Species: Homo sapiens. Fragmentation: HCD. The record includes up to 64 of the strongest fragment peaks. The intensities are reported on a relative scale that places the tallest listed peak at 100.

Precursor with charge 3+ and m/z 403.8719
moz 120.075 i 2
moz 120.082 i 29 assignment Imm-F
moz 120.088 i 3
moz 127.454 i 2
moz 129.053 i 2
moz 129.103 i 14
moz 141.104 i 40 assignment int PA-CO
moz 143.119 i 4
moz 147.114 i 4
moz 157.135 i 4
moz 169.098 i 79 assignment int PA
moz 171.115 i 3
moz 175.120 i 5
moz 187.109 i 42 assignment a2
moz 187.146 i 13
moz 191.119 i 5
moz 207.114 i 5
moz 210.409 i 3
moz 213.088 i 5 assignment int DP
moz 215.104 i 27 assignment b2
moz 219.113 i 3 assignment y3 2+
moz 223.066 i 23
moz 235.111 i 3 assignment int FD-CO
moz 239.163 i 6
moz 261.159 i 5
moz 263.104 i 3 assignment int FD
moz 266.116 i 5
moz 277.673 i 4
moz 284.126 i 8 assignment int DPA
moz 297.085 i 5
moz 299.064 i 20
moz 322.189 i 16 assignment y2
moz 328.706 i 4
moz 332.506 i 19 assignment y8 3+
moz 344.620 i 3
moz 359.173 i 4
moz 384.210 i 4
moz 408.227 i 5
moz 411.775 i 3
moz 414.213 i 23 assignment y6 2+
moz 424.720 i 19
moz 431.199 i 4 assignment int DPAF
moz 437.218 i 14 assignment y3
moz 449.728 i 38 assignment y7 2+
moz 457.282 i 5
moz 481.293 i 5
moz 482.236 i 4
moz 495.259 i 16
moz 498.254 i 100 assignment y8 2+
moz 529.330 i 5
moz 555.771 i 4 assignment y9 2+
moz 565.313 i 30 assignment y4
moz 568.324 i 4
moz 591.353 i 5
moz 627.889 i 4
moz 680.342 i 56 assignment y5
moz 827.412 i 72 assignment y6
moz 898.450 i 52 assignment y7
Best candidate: VDPAFDKDRF
Confidence: very strong
Modifications: none
Chemical formula: C55H80N14O17
Precursor mass error: +9.3 ppm
Matched intensity: 75%
Taxon: Homo sapiens
Observed mass: 1208.594 Da